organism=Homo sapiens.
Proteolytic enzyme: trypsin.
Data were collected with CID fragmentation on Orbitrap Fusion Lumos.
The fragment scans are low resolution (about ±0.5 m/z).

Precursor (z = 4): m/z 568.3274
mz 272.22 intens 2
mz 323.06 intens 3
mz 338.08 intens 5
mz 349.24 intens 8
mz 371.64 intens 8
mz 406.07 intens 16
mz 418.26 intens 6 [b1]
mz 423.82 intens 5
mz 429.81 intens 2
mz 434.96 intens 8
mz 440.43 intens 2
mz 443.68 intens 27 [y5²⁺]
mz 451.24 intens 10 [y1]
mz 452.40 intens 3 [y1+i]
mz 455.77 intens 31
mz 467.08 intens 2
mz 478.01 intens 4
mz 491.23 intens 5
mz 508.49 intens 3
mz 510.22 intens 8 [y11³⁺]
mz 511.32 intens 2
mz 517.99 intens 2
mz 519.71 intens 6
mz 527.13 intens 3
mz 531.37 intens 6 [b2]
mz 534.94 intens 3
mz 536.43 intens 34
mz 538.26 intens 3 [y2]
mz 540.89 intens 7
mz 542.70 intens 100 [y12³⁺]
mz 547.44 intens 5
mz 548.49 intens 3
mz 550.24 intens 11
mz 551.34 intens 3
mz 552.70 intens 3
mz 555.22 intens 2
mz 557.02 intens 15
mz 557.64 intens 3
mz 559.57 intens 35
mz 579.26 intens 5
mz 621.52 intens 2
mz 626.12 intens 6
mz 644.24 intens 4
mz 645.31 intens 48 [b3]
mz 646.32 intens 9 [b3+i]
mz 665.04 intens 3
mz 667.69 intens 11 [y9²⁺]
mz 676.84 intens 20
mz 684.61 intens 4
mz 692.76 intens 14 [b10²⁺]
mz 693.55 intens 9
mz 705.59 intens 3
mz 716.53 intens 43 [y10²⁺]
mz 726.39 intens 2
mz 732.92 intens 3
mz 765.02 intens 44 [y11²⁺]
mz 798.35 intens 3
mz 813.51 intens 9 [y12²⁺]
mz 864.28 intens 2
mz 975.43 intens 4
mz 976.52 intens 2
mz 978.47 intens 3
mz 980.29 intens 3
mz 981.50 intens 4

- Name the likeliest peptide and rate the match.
  (+304.21)-LLNPPPPVHDPNHSK(+304.21)
Reliability: 99%

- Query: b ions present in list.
  b1, b2, b3 and b10.